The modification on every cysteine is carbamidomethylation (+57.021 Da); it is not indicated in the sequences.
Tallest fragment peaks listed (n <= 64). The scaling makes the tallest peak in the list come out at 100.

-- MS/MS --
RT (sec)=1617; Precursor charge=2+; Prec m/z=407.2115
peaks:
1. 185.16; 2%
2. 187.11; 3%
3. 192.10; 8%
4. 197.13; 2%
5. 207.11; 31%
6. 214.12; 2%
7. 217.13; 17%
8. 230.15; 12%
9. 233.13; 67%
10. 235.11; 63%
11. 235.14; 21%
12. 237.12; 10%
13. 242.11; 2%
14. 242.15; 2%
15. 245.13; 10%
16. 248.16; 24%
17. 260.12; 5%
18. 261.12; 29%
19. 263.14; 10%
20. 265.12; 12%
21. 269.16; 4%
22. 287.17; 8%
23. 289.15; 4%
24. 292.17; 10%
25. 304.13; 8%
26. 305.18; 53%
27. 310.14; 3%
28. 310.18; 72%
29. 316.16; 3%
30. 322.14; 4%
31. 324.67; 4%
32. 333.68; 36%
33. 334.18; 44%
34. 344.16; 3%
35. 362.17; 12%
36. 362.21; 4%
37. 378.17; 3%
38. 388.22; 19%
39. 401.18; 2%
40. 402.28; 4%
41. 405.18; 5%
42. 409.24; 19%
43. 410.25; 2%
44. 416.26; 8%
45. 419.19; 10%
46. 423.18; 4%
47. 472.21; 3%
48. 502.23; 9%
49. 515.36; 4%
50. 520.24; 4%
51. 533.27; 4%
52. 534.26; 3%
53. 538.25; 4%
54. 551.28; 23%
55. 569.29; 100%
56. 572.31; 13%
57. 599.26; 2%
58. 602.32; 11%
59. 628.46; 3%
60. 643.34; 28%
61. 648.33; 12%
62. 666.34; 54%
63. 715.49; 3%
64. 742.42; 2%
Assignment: FPYTGTK 95%
Mods: none; Chemical formula: C39H56N8O11; Theoretical neutral mass: 812.4069 Da; Share of listed intensity explained: 44%; Bonds covered: 4 of 6; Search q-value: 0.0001; Order taken from the database: Y3-T4, T6-K7
Fragment matches: 569.29 (y5), 666.34 (y6), 305.18 (y3), 333.68 (y6^2), 248.16 (y2), 551.28 (y5-18), 388.22 (y4-18), 217.13 (a2), 230.15 (y2-18), 648.33 (y6-18), 362.17 (int. PYT), 419.19 (int. PYTG), 245.13 (b2), 304.13 (int. YTG-18), 287.17 (y3-18), 260.12 (int. TGT), 520.24 (int. PYTGT), 322.14 (int. YTG), 423.18 (int. YTGT), 324.67 (y6-18^2), 344.16 (int. PYT-18), 242.11 (int. TGT-18)
Likely co-fragmented peptide: AVAYVYK/2 at m/z 407.23, with 242.15 (b3), 310.18 (y2), 409.24 (y3), 572.31 (y4), 643.34 (y5), 742.42 (y6)

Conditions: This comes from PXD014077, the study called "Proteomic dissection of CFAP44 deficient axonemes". Organism of origin: Leishmania mexicana MHOM/GT/2001/U1103. Sample conditions: strain: MHOM/GT/2001/U1103 Cas9 T7; material: flagellar skeletons (axonemes) of promastigotes; genotype: parental (Cas9 T7); extract: detergent- and salt-insoluble flagellar skeleton fraction. Protease for the digest: trypsin. Peptides were fragmented with HCD and the spectra were recorded on Q Exactive.